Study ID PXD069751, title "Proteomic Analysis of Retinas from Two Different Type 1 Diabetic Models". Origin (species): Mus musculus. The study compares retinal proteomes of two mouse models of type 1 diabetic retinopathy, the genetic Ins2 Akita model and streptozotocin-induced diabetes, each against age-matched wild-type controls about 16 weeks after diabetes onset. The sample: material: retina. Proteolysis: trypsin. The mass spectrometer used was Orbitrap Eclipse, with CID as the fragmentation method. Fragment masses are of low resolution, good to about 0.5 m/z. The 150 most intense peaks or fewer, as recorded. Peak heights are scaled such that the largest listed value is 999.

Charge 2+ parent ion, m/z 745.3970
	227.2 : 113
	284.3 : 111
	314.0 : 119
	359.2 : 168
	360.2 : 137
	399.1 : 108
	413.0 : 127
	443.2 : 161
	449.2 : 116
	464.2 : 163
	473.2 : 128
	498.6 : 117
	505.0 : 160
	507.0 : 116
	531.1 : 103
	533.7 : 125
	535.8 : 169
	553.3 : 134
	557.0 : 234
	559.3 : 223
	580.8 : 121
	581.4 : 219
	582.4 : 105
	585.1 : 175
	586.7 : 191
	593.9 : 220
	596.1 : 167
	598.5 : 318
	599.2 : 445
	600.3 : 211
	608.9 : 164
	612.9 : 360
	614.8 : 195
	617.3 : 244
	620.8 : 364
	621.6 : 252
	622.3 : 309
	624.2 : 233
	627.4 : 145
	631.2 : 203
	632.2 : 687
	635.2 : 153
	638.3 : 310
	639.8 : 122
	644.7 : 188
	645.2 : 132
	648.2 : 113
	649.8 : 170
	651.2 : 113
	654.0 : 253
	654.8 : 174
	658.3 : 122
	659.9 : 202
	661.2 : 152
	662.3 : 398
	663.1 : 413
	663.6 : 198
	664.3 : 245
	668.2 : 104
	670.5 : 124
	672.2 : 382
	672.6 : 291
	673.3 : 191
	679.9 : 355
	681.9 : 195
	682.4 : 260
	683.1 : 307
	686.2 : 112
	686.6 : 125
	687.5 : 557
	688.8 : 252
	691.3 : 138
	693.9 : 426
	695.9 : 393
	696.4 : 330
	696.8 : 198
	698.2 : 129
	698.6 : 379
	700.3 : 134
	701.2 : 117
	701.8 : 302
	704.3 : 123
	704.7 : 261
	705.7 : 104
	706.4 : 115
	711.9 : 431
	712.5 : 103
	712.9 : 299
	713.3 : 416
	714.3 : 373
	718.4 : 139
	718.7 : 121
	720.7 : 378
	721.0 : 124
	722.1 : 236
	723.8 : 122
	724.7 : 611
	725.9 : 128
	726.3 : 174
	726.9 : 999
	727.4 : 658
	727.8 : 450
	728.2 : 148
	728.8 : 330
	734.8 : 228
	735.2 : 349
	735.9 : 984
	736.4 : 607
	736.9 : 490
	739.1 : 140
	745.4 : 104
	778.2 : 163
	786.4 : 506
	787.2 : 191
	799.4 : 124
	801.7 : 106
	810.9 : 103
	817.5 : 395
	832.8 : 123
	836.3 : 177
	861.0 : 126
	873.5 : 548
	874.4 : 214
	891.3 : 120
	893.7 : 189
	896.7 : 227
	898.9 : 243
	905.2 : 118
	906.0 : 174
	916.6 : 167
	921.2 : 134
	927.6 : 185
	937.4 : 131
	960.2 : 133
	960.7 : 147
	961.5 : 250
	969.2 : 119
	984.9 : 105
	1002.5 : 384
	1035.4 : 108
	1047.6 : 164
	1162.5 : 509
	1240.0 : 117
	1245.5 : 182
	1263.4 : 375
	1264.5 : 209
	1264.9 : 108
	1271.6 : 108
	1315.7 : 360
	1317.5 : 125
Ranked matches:
1. IITDSSSLNAEAIR (confident)
Modifications: none
Precursor error: +0.7 ppm
Bond coverage: 11 of 13
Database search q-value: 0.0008
From protein: Spectrin beta chain, non-erythrocytic 1 (Sptbn1, Q62261)
Location: 1551-1564
Taxon: Mus musculus
Termini: one end was not made by the enzyme
Residues the ladder does not order: A12-I13
Peak assignments: 736.4 [precursor-H2O 2+] | 873.5 [y8] | 1162.5 [y11] | 786.4 [y7] | 599.2 [b6-H2O] | 817.5 [b8] | 1002.5 [b10] | 1263.4 [y12] | 1315.7 [b13] | 617.3 [b6] | 559.3 [y5] | 874.4 [y8 isotope] | 600.3 [b6-H2O isotope] | 1264.5 [y12 isotope] | 359.2 [y3] | 1047.6 [y10] | 443.2 [b4] | 960.7 [y9] | 799.4 [b8-H2O] | 704.3 [b7] | 227.2 [b2]